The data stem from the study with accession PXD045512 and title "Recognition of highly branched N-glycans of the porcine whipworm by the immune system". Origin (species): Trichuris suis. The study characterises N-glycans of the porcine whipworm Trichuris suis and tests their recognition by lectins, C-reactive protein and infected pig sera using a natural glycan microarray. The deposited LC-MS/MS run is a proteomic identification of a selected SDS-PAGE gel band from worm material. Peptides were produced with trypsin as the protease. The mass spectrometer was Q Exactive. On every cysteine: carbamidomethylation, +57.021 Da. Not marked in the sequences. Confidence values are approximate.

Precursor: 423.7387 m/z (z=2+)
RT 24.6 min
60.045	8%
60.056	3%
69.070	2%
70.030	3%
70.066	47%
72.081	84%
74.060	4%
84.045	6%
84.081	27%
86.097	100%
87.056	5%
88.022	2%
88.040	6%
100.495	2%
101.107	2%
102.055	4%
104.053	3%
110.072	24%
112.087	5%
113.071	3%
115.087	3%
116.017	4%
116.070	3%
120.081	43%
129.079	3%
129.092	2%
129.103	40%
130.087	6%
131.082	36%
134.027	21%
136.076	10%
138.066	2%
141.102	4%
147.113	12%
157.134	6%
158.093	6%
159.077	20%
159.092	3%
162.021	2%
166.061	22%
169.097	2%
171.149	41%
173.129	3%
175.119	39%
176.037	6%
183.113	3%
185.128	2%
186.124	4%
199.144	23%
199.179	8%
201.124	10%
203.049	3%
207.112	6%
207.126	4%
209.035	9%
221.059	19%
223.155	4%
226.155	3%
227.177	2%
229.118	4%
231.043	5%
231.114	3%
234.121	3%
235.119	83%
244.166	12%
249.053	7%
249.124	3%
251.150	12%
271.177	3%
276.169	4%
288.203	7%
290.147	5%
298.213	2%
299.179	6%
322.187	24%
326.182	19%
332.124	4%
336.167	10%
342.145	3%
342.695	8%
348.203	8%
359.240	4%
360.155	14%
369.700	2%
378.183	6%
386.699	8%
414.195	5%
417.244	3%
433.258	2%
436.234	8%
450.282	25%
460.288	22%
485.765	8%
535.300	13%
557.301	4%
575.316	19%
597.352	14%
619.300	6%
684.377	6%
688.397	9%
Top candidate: SALDTAIR (confidence 0.99)
PTMs: none | Matched intensity: 25% | Bonds covered: 6 of 7 | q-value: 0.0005 | Species: Trichuris suis | Precursor neutral mass: 845.463 Da | Order taken from the database: S1-A2
Explained peaks: {"60.05": "a1", "74.06": "imm(T)", "86.10": "imm(L/I)", "88.04": "imm(D)", "112.09": "imm(R-NH3)", "131.08": "a2", "158.09": "y1-NH3", "159.08": "b2", "175.12": "y1", "244.17": "a3", "271.18": "y2-NH3", "288.20": "y2", "359.24": "y3", "460.29": "y4", "557.30": "y5-H2O", "575.32": "y5", "688.40": "y6"}